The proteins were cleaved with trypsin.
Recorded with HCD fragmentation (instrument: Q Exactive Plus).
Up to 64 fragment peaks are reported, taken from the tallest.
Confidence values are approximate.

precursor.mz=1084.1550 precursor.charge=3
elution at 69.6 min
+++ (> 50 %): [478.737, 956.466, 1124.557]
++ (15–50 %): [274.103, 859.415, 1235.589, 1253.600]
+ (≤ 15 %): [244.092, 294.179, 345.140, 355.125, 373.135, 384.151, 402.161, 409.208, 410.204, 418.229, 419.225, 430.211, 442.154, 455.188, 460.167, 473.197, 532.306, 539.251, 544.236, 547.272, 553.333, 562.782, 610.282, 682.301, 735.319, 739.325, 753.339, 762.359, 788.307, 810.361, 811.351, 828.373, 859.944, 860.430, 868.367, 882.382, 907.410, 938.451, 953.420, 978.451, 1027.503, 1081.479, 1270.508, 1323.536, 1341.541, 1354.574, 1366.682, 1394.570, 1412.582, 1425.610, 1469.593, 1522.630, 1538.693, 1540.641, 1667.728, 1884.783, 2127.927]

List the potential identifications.
GEGESPPVN[Deamidated]GTDEAAGATGDAIEPAPPSQEAEAK
Estimated confidence: 0.98

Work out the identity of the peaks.
| m/z | ion |
|---|---|
| 244.092 | b(3) |
| 274.103 | internal GES |
| 294.179 | internal PPV |
| 345.140 | a(4) |
| 355.125 | b(4)-H2O |
| 373.135 | b(4) |
| 409.208 | internal PPVN[Deamidated] |
| 410.204 | internal PPSQ |
| 418.229 | y(4) |
| 430.211 | y(8) 2+ |
| 442.154 | b(5)-H2O |
| 460.167 | b(5) |
| 478.737 | y(9) 2+ |
| 547.272 | y(5) |
| 562.782 | y(11) 2+ |
| 610.282 | internal PPSQEA |
| 753.339 | b(8) |
| 762.359 | y(7) |
| 859.415 | y(8) |
| 868.367 | b(9) |
| 938.451 | y(9)-H2O |
| 956.466 | y(9) |
| 1027.503 | y(10) |
| 1124.557 | y(11) |
| 1235.589 | y(12)-H2O |
| 1253.600 | y(12) |
| 1270.508 | b(13) |
| 1323.536 | b(14)-H2O |
| 1341.541 | b(14) |
| 1366.682 | y(13) |
| 1394.570 | b(15)-H2O |
| 1412.582 | b(15) |
| 1469.593 | b(16) |
| 1522.630 | b(17)-H2O |
| 1540.641 | b(17) |
| 1884.783 | b(21) |

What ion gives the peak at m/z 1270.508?
The peak at m/z 1270.508 is b(13): the first 13 residues (GEGESPPVNGTDE), charge 1+.